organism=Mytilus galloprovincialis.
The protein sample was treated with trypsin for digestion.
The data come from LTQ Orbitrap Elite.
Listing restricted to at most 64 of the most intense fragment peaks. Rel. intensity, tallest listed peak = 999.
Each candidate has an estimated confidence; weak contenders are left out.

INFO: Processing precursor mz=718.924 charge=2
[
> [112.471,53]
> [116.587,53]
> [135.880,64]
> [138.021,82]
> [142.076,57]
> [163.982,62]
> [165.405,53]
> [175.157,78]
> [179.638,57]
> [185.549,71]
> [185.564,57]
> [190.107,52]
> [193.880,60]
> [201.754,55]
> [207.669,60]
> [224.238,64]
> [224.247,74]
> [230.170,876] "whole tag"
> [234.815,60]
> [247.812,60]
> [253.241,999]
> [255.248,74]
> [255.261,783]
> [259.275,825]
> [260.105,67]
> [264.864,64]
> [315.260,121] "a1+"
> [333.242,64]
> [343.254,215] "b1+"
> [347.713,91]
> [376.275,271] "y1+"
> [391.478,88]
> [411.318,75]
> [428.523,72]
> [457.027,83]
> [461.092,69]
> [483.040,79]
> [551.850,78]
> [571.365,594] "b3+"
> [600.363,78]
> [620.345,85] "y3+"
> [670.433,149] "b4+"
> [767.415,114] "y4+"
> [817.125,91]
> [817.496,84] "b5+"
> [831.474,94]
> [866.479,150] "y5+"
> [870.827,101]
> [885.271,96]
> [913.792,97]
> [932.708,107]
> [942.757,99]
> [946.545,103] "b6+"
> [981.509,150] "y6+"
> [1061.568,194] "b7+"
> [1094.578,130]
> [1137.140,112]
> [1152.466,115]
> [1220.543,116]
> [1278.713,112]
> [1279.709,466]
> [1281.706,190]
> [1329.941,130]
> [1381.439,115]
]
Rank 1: (tmt)-LLDVFEDK(tmt)
Probability: 99%
PTMs: a TMT 6/10/11-plex tag on the N-terminus and a TMT 6/10/11-plex tag on K8
Calculated monoisotopic mass: 1435.8328 Da
Cleavages seen: 7 of 7
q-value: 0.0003
Protein: Calcium/calmodulin-dependent protein kinase I (MGAL_10B047598, A0A8B6FF29)
Residues: 87-94
Observed mass: 1435.833 Da
Residues whose order the peaks leave open: none